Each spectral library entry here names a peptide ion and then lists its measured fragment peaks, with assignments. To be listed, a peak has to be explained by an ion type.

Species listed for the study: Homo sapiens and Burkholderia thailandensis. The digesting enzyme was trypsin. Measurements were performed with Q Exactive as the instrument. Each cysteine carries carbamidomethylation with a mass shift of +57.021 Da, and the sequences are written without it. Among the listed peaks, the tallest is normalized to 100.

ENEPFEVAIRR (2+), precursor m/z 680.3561
102.055 8 a1
112.087 5 imm(R-NH3)
120.081 5 imm(F)
157.108 2 y1-H2O
175.119 30 y1
216.098 2 a2
217.134 5 internal-PF-CO
226.082 12 b2-H2O
227.066 2 b2-NH3
227.103 2 internal-EP
244.093 12 b2
245.128 5 internal-PF
277.118 2 internal-FE
307.707 3 y5^2+
314.194 2 y2-NH3
331.221 3 y2
355.124 4 b3-H2O
372.232 2 y6^2+
373.135 5 b3
374.172 9 internal-EPF
427.281 3 y3-NH3
440.300 2 internal-VAIR
452.178 3 b4-H2O
473.240 2 internal-PFEV
485.777 10 y8-NH3^2+
494.290 76 y8^2+
498.315 11 y4-NH3
515.343 5 y4
549.808 4 y9-H2O^2+
558.813 8 y9^2+
597.383 8 y5-NH3
607.320 3 y10-NH3^2+
614.409 8 y5
615.833 28 y10^2+
671.350 100 prec-H2O^2+
726.426 7 y6-NH3
743.455 2 y6
746.301 2 b6
873.496 5 y7-NH3
970.550 18 y8-NH3
987.578 9 y8
1099.590 2 y9-NH3
1167.578 2 b10-H2O
1185.591 7 b10
Estimated confidence: almost certain

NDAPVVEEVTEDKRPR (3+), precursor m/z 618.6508
141.103 1 internal-AP-CO
157.109 2 y1-H2O
169.097 2 internal-AP
169.133 12 internal-PV-CO
175.120 2 y1
197.129 10 internal-PV
202.082 10 a2
212.067 3 b2-H2O
213.051 7 b2-NH3
229.119 2 internal-VE
230.077 50 b2
272.172 6 y2
278.687 7 y4^2+
283.104 4 b3-H2O
284.087 10 b3-NH3
296.197 3 internal-PVV
301.114 27 b3
358.162 2 internal-VEE
381.143 1 b4-NH3
425.238 2 internal-PVVE
500.782 3 y8^2+
518.614 18 y13^3+
539.343 2 y4-NH3
554.280 3 internal-PVVEE
556.368 18 y4
565.301 6 y9^2+
620.818 2 y10-H2O^2+
621.317 2 y10-H2O^2+ 13C
629.823 13 y10^2+
653.354 2 internal-PVVEEV
670.354 2 y11-H2O^2+
670.853 2 y11-H2O^2+ 13C
679.357 27 y11^2+
728.892 14 y12^2+
768.415 6 y13-H2O^2+
768.910 9 y13-NH3^2+
777.418 100 y13^2+
803.929 2 y14-H2O^2+
804.429 4 y14-NH3^2+
812.937 22 y14^2+
813.438 27 y14^2+ 13C
861.943 1 y15-NH3^2+
870.451 6 y15^2+
884.462 1 y7-NH3
901.482 2 y7
Estimated confidence: almost certain

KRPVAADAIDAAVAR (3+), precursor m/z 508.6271
115.087 4 internal-AA-CO
143.082 4 internal-AA
143.118 2 internal-VA-CO
157.134 9 internal-AI-CO
158.093 3 y1-NH3
159.077 6 internal-AD-CO
169.134 7 internal-PV-CO
171.113 3 internal-VA
175.119 13 y1
185.128 4 internal-AI
187.072 10 internal-AD
197.128 5 internal-PV
229.119 3 internal-ID
229.128 3 y2-NH3
242.150 2 internal-VAA
246.157 6 y2
258.109 9 internal-AAD
268.174 4 b2-NH3
285.203 3 b2
300.156 3 internal-DAI
312.202 4 b6^2+
328.197 3 y3-NH3
345.224 13 y3
357.177 3 internal-VAAD
358.209 2 y7^2+
360.711 2 b7-H2O^2+
361.205 7 b7-NH3^2+
369.716 15 b7^2+
396.231 4 b8-H2O^2+
396.721 6 b8-NH3^2+
405.235 21 b8^2+
416.262 25 y4
461.778 4 b9^2+
481.324 3 b4
487.299 42 y5
519.290 9 b10^2+
552.362 9 b5
595.405 2 a6
602.326 100 y6
623.400 8 b6
715.410 16 y7
721.397 3 b7-NH3
738.427 31 b7
781.469 5 a8
786.450 4 y8
792.433 3 b8-NH3
809.463 44 b8
901.468 4 y9
Estimated confidence: almost certain

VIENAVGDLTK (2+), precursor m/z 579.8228
129.102 2 y1-H2O
147.113 4 y1
185.165 100 a2
213.160 35 b2
215.139 5 internal-LT
226.083 4 internal-EN-H2O
243.134 4 internal-IE
244.091 2 internal-EN
248.161 10 y2
272.123 3 internal-VGD
297.118 5 internal-ENA-H2O
315.130 7 internal-ENA
357.176 3 internal-IEN
361.243 9 y3
414.198 3 internal-ENAV
439.214 3 b4-NH3
476.268 3 y4
510.258 2 b5-NH3
527.281 3 b5
533.293 35 y5
632.361 22 y6
703.401 14 y7
817.443 24 y8
928.468 11 y9-H2O
929.460 9 y9-NH3
946.485 56 y9
1059.560 5 y10
Estimated confidence: almost certain

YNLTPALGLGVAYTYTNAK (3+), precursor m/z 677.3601
129.102 25 y1-H2O
136.076 100 imm(Y)
143.118 8 internal-LG-CO
147.113 8 y1
157.097 10 internal-GV
169.097 16 internal-PA
171.113 14 internal-LG
197.129 7 internal-LT-H2O
207.113 15 internal-AY-CO
215.140 9 internal-LT
218.150 11 y2
228.134 20 internal-NL
235.108 7 internal-AY
237.124 13 internal-YT-CO
250.119 8 a2
261.087 12 b2-NH3
265.117 11 internal-YT
270.145 7 internal-TPA
270.181 10 internal-LGV
278.114 59 b2
282.181 11 internal-PAL
332.192 19 y3
339.202 11 internal-PALG
391.197 18 b3
433.242 30 y4
452.287 8 internal-PALGL
474.236 10 b4-H2O
475.221 7 b4-NH3
492.245 18 b4
509.306 9 internal-PALGLG
596.304 42 y5
660.336 11 b6
697.353 58 y6
812.433 8 b8-H2O
813.417 12 b8-NH3
830.441 26 b8
860.416 75 y7
931.453 86 y8
982.539 10 b10-H2O
983.524 8 b10-NH3
1000.545 29 b10
1030.526 12 y9
1087.542 31 y10
Estimated confidence: almost certain

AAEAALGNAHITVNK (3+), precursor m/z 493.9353
102.055 29 imm(E)
110.072 19 imm(H)
115.087 80 a2
129.102 100 y1-H2O
130.086 21 y1-NH3
143.082 87 b2
147.113 35 y1
157.134 28 internal-AL-CO
173.092 21 internal-AE-CO
183.077 6 internal-AE-H2O
185.128 9 internal-AL
201.087 29 internal-AE
244.130 11 a3
254.113 8 b3-H2O
261.156 29 y2
272.124 45 b3
343.161 11 b4
360.224 8 y3
380.168 8 internal-GNAH
448.749 7 y8^2+
461.272 19 y4
477.263 45 y9^2+
533.803 34 y10^2+
569.322 22 y11^2+
574.357 18 y5
604.843 20 y12^2+
605.341 22 y12^2+ 13C
660.354 7 y13-H2O^2+
660.857 8 y13-H2O^2+ 13C
669.361 6 y13^2+
669.865 9 y13^2+ 13C
711.417 13 y6
782.453 11 y7
896.489 5 y8
953.518 30 y9
1066.601 9 y10
Estimated confidence: almost certain